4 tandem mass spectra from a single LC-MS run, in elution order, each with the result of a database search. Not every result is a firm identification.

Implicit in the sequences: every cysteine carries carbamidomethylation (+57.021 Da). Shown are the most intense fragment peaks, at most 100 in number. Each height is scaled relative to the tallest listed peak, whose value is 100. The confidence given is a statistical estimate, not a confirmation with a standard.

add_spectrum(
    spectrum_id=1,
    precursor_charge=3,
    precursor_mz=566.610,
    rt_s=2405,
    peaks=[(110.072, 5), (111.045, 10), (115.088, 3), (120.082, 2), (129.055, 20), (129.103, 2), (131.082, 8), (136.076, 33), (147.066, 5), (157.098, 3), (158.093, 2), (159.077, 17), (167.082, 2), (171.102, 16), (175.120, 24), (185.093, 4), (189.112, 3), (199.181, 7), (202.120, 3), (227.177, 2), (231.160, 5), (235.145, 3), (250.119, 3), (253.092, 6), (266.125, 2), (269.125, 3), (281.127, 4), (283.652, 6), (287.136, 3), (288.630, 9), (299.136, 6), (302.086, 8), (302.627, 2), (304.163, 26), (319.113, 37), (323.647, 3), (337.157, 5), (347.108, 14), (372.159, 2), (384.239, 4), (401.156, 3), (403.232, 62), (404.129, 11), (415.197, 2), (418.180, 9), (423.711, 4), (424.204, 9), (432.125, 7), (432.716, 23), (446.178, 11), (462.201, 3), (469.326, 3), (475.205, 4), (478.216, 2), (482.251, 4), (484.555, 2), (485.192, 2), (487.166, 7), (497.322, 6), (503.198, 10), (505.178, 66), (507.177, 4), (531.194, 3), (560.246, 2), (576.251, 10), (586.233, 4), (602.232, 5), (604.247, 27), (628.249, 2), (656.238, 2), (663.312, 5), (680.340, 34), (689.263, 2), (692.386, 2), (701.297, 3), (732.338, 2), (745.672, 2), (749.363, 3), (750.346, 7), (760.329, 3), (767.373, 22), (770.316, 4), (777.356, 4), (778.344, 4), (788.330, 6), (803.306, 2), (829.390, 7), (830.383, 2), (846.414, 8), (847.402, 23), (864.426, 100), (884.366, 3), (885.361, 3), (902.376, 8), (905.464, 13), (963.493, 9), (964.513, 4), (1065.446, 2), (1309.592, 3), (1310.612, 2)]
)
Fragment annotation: y1 175.120, y2 304.163, y3 403.232, y3 2+ 202.120, y4 2+ 283.652, y5 680.340, y6 767.373, y7 864.426, y7 2+ 432.716, y8 963.493, y8 2+ 482.251, y1-NH3 158.093, y2-NH3 287.136, y5-NH3 663.312, y6-H2O 749.363, y6-NH3 750.346, y7-H2O 846.414, y7-NH3 847.402, y7-H2O 2+ 423.711, y7-NH3 2+ 424.204, a2 115.088, int TG-CO 131.082, int PS-CO 157.098, int TG 159.077, int PS-H2O 167.082, int PS 185.093, int PSN-H2O 281.127, int PSN 299.136, int PSNY 462.201, imm. Y 136.076
First choice: AAN(deam)RTGYVPSNYVER
ID confidence: 80%
Not ruled out: AANRTGYVPSNYVER via the M+1 peak (confidence 10%)
Organism: Homo sapiens

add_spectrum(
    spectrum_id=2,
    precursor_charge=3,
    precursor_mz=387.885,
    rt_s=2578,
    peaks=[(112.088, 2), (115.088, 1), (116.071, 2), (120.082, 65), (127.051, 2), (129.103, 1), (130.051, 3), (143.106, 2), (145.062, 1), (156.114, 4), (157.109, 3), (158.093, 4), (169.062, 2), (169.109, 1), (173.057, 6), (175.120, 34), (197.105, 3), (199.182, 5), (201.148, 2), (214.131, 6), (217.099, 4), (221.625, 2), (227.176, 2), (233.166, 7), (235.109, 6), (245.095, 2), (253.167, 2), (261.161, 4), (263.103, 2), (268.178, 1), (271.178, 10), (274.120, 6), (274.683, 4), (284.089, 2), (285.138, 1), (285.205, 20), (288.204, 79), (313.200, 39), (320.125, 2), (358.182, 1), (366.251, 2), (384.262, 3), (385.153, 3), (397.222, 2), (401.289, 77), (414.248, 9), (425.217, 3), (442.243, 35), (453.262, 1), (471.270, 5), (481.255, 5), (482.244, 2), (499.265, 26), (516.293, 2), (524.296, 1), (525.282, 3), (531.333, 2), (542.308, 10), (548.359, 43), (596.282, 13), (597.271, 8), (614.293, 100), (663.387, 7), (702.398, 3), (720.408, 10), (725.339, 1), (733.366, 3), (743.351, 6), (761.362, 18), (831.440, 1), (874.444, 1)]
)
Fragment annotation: y1 175.120, y2 288.204, y3 401.289, y3 2+ 201.148, y4 548.359, y4 2+ 274.683, y5 663.387, y6 720.408, b2 214.131, b3 313.200, b4 442.243, b4 2+ 221.625, b5 499.265, b6 614.293, b7 761.362, b8 874.444, y1-H2O 157.109, y1-NH3 158.093, y2-NH3 271.178, y3-NH3 384.262, y4-NH3 531.333, y6-H2O 702.398, y7-H2O 831.440, b2-NH3 197.105, b4-NH3 425.217, b5-H2O 481.255, b6-H2O 596.282, b6-NH3 597.271, b7-H2O 743.351, a3 285.205, a4 414.248, a5 471.270, a7 733.366, int GD-CO 145.062, int GD 173.057, int LI-CO 199.182, int LI 227.176, int FL-CO 233.166, int DF-CO 235.109, int FL 261.161, int DF 263.103, int GDF 320.125, imm. R-NH3 112.088, imm. F 120.082
First choice: RGVEGDFLIR
ID confidence: 99%
Not ruled out: nothing close
Explained intensity: 91%
Organism: Homo sapiens

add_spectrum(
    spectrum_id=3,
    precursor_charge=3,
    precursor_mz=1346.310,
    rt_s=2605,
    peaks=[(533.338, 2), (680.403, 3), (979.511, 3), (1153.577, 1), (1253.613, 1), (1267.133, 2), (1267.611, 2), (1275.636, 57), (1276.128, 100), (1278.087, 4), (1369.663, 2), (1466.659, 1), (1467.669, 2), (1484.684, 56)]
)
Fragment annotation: y5 533.338, y6 680.403, y9 979.511, y11 1153.577, y13 1369.663, y14 1484.684, y14-H2O 1466.659, y14-NH3 1467.669
First choice: VTRHQAECALN(deam)ERGVEGDFLIRDSESSPSDFSVSLK
ID confidence: 30%
Not ruled out: VTRHQ(deam)AECALNERGVEGDFLIRDSESSPSDFSVSLK (confidence 15%); VTRHQAECALNERGVEGDFLIRDSESSPSDFSVSLK via the M+1 peak (confidence 15%)

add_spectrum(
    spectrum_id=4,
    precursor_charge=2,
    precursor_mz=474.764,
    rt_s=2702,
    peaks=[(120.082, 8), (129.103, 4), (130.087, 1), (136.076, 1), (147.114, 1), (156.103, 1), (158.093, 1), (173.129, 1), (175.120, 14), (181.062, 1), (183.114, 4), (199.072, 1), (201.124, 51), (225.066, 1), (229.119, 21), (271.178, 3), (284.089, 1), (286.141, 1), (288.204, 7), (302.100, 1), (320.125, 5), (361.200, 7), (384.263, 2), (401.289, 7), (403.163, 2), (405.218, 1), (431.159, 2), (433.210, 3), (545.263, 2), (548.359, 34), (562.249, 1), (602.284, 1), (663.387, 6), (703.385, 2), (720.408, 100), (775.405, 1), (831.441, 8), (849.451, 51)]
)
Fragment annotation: y1 175.120, y2 288.204, y3 401.289, y4 548.359, y5 663.387, y6 720.408, y7 849.451, b2 229.119, b3 286.141, y1-NH3 158.093, y2-NH3 271.178, y3-NH3 384.263, y6-NH3 703.385, y7-H2O 831.441, a2 201.124, int EGD-H2O 284.089, int EGD 302.100, int GDF 320.125, int GDFL 433.210, imm. F 120.082
First choice: VEGDFLIR
ID confidence: 99%
Not ruled out: nothing close
Explained intensity: 91%
Organism: Homo sapiens

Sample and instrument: The sample was obtained from Homo sapiens. Fragmentation used: HCD.